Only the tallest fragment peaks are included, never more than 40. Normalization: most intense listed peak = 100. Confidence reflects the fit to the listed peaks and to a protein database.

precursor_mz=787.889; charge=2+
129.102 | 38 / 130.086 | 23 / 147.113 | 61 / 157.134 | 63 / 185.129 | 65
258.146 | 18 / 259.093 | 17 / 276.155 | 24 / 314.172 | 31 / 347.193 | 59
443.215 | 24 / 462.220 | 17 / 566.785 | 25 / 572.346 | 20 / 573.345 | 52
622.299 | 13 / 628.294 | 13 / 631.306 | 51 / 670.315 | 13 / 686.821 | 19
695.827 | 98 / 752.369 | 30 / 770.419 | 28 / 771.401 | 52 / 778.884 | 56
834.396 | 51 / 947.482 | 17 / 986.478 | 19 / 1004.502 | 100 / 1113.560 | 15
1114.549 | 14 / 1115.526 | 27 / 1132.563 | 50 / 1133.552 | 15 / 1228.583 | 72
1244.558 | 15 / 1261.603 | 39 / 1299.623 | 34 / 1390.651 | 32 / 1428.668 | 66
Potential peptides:
  ALEEQGISREDAEK (very strong)
Elemental formula: C64H107N19O27 | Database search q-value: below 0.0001 | Source protein: Conserved hypothetical archeal protein (MMP1704, Q6LWK5) | Residues: 119-132 | Protein's organism: Methanococcus maripaludis | Neutral mass: 1573.763 Da
Annotation: 1004.502 is y9, 695.827 is y12^2+, 1228.583 is b11, 1428.668 is b13, 185.129 is b2, 157.134 is a2, 147.113 is y1, 347.193 is y3, 778.884 is precursor-H2O^2+, 631.306 is y11^2+, 834.396 is y7, 1132.563 is y10, 1261.603 is y11, 129.102 is y1-H2O, 1299.623 is b12, 1390.651 is y12, 314.172 is b3, 752.369 is y13^2+, 1115.526 is y10-NH3, 566.785 is y10^2+, 443.215 is b4, 276.155 is y2, 130.086 is y1-NH3, 686.821 is y12-H2O^2+, 258.146 is y2-H2O, 259.093 is internal EE, 462.220 is y4, 947.482 is y8, 1113.560 is b10, 1114.549 is y10-H2O, 628.294 is b6, 622.299 is y11-H2O^2+

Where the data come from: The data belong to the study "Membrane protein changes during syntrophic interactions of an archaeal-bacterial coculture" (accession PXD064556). Species listed for the study: Nitratidesulfovibrio vulgaris str. Hildenborough and Methanococcus maripaludis S2. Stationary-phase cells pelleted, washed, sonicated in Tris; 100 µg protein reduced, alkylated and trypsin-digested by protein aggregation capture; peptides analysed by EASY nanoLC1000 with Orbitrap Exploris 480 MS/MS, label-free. The sample: treatment: monoculture; material: whole cells; medium: CCMA medium, anaerobic, 37 °C; time: stationary phase. The proteins had been digested by trypsin. Instrument: Orbitrap Exploris 480; fragmentation: HCD.